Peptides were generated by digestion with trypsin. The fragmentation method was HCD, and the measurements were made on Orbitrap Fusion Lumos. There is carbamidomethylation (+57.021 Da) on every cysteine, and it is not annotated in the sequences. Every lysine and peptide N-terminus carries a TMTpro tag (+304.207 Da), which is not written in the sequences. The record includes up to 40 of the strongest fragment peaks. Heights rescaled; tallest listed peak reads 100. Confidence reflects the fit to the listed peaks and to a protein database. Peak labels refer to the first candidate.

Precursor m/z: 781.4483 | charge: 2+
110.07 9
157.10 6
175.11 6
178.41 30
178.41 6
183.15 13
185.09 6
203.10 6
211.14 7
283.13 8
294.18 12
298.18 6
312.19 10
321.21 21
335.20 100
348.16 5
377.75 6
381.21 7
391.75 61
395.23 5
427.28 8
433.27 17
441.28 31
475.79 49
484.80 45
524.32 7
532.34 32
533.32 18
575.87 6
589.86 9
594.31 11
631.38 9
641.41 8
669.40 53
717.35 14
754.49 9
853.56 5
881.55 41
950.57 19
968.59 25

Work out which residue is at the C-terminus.
Tyrosine [Y].

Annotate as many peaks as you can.
y2 +TY (283.13) | y5 +PLT (594.31) | b1 +Q (433.27) | b2 +V (532.34) | b3 +H (669.40) | b5 +LV (881.55) | b5^2 (441.28) | b6 +S (968.59) | b6^2 (484.80) | b7^2 +P (533.32) | b8^2 +L (589.86) | b6-H2O (950.57) | b6-H2O^2 (475.79) | b7-H2O^2 (524.32) | b9-H2O^2 (631.38) | a3 (641.41) | a5 (853.56) | int(SP-CO) (157.10) | int(TT-CO) (175.11) | int(PL-CO) (183.15) | int(SP) (185.09) | int(TT) (203.10) | int(PL) (211.14) | int(PLT-H2O) (294.18) | int(SPL) (298.18) | int(PLT) (312.19) | immonium H (110.07)

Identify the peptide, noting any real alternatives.
QVHLVSPLTTY
Confidence: near certain, 99%

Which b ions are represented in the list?
b1, b2, b3, b5, b6, b7 and b8.

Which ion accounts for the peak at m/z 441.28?
m/z 441.28 represents b5^2, namely the first 5 residues (QVHLV), charge 2+.